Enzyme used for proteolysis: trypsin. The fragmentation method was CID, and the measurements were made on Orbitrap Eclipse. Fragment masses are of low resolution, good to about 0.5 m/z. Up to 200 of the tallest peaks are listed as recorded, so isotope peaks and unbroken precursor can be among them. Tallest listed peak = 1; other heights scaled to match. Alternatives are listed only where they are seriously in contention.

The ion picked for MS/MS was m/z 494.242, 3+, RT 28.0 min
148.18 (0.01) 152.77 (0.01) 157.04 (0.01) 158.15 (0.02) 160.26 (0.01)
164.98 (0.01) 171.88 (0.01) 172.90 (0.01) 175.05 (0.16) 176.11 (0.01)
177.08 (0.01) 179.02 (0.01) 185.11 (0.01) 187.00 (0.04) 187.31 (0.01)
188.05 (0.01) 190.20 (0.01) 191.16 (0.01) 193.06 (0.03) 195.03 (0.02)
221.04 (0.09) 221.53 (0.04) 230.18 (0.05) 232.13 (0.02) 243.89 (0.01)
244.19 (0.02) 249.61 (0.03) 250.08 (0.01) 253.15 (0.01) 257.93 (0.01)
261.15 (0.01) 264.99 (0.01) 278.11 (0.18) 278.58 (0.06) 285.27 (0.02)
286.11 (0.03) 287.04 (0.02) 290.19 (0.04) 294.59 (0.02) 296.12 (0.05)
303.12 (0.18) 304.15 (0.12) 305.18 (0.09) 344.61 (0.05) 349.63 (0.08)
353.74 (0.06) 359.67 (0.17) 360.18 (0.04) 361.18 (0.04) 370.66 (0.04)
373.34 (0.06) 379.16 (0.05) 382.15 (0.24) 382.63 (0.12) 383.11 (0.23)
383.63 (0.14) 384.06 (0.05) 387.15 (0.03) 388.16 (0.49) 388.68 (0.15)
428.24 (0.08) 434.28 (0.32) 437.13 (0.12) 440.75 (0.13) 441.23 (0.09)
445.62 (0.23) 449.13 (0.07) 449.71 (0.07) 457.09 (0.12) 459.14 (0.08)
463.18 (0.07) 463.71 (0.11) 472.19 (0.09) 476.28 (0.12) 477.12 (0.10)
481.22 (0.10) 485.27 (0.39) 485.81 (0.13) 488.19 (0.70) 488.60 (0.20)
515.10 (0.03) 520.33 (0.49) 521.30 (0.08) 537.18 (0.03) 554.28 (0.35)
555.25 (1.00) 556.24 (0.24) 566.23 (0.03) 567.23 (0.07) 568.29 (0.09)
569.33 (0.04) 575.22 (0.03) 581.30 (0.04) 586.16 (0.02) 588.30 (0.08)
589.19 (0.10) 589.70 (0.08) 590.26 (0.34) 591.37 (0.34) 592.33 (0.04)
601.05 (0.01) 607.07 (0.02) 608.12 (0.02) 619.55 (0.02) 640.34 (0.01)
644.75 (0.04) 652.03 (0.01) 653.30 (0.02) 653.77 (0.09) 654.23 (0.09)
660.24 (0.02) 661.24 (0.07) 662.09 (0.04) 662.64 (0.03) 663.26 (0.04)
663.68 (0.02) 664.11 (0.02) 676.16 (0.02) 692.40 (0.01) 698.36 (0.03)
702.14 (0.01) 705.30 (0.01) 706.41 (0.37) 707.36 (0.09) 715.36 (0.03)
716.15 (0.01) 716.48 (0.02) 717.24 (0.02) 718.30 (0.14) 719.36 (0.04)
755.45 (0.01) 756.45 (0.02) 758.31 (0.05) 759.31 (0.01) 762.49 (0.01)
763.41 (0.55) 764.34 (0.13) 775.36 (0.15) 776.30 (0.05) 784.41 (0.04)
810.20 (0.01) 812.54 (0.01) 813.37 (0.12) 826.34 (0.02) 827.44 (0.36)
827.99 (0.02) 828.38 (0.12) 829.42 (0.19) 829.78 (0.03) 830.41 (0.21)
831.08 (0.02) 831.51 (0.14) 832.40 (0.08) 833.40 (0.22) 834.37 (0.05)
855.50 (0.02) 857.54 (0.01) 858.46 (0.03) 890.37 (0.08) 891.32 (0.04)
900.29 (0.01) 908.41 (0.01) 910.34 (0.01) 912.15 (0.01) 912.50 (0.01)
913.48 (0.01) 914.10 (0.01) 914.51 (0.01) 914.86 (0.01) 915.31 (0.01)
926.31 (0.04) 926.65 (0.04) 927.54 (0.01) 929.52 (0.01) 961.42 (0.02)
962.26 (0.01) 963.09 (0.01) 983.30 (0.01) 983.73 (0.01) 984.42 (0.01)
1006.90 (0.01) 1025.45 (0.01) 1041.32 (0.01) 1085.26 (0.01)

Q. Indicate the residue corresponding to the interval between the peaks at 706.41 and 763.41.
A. The difference is 57.00, which corresponds to glycine (G), residue mass 57.02.

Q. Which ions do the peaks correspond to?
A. 175.05 -> y1 | 278.11 -> y5++ | 304.15 -> y2 | 359.67 -> y6++ | 382.15 -> b6++ | 388.16 -> y7++ | 441.23 -> y3 | 445.62 -> y8++ | 463.71 -> b7++ | 481.22 -> y9++ or y4-NH3 | 488.19 -> parent-H2O+++ | 520.33 -> b3 | 521.30 -> b3 iso1 | 555.25 -> y5 | 556.24 -> y5 iso1 | 589.19 -> b10++ | 653.77 -> b11++ | 706.41 -> b5 | 707.36 -> b5 iso1 | 718.30 -> y6 | 719.36 -> y6 iso1 | 763.41 -> b6 | 764.34 -> b6 iso1 | 775.36 -> y7 | 776.30 -> y7 iso1 | 890.37 -> y8 | 891.32 -> y8 iso1

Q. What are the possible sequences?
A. (tmtpro)-SGAADGYGGHER
Match confidence: confident
Lower-ranked matches: -

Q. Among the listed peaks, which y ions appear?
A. y1, y2, y3, y5, y6, y7 and y8.

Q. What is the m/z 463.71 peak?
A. m/z 463.71, ion b7++, the first 7 residues (SGAADGY), charge 2+.